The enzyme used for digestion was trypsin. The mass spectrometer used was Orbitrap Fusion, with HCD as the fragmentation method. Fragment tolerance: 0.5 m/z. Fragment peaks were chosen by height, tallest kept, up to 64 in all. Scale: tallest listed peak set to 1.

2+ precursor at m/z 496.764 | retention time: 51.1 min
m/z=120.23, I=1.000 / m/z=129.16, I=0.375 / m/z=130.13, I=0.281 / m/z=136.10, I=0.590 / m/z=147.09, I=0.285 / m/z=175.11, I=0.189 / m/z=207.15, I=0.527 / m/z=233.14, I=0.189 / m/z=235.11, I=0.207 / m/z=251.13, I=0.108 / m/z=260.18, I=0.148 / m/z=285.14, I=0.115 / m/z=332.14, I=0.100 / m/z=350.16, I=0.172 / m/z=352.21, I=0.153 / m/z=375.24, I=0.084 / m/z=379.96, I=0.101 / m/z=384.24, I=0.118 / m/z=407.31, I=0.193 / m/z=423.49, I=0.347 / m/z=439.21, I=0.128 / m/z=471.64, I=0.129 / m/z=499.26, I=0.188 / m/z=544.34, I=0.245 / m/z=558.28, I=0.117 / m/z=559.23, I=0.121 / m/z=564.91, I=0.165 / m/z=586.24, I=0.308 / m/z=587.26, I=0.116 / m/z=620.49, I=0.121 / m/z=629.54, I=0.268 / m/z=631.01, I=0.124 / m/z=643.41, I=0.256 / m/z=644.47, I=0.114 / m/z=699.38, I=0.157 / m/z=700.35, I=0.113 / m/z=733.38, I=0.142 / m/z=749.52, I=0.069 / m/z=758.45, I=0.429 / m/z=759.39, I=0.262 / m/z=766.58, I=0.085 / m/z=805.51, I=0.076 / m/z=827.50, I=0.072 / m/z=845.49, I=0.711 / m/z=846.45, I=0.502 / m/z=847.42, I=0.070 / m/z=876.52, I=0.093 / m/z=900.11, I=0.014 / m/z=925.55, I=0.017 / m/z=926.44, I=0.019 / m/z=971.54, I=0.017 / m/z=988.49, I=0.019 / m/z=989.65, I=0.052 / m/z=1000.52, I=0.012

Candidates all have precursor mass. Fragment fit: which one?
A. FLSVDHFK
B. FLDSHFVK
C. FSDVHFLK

Best fit: C
Match counts for b and y ions: 6 for A, 4 for B and 14 for C.

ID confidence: high
Annotated peaks: 129.16 = y(1)-H2O+ | 147.09 = y(1)+ | 207.15 = a(2)+ | 235.11 = b(2)+ | 260.18 = y(2)+ | 332.14 = b(3)-H2O+ | 350.16 = b(3)+ | 379.96 = y(6)++ | 407.31 = y(3)+ | 423.49 = y(7)++ | 544.34 = y(4)+ | 558.28 = a(5)+ | 586.24 = b(5)+ | 587.26 = b(5)+ 13C | 643.41 = y(5)+ | 644.47 = y(5)+ 13C | 733.38 = b(6)+ | 758.45 = y(6)+ | 759.39 = y(6)+ 13C | 827.50 = y(7)-H2O+ | 845.49 = y(7)+